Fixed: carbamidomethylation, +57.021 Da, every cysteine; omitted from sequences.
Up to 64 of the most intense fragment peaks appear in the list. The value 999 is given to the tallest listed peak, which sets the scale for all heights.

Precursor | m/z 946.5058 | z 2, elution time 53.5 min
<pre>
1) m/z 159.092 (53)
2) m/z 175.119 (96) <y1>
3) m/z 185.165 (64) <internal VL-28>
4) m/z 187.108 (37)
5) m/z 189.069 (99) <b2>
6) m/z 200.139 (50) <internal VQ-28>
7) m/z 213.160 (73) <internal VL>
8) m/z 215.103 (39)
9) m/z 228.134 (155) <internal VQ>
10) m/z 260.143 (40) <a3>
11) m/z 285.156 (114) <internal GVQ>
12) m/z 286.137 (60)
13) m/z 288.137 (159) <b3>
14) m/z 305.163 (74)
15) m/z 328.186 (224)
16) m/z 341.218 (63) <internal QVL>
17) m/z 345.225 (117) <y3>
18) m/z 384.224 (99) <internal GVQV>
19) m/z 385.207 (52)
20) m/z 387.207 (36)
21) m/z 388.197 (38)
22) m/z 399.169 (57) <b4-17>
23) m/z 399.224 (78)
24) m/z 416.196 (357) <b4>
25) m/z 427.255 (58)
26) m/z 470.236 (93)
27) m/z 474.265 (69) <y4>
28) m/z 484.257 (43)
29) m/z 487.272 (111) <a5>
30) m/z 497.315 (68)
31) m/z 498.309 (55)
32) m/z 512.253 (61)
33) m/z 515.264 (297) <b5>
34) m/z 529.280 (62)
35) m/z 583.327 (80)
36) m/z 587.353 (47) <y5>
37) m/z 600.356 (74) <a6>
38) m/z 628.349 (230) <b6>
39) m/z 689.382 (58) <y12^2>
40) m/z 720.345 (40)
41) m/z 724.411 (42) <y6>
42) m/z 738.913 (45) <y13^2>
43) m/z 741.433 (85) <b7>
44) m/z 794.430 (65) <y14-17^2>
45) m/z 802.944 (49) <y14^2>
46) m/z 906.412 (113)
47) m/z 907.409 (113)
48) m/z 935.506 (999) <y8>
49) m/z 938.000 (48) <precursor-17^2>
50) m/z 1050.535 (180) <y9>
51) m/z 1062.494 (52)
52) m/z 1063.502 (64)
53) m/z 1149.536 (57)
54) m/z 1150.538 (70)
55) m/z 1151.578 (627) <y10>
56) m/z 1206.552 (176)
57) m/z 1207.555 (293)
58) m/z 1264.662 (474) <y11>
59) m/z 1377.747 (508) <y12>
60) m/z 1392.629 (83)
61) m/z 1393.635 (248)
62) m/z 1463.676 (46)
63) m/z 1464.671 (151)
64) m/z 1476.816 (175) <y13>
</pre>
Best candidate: MGVQVLITDPNHLEGIR (0.99)
Elemental formula: C82H138N24O25S
Precursor error: -0.8 ppm
Matched intensity: 68%
Bond coverage: 13 of 16
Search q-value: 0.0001
Species: Psylliodes chrysocephalus
Neutral mass: 1890.997 Da

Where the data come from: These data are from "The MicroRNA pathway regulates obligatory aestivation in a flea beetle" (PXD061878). The sample comes from Psylliodes chrysocephalus. Recorded for this sample: material: whole body, adult females (pool of 4). Proteolysis: trypsin. The mass spectrometer used was Q Exactive, with HCD as the fragmentation method.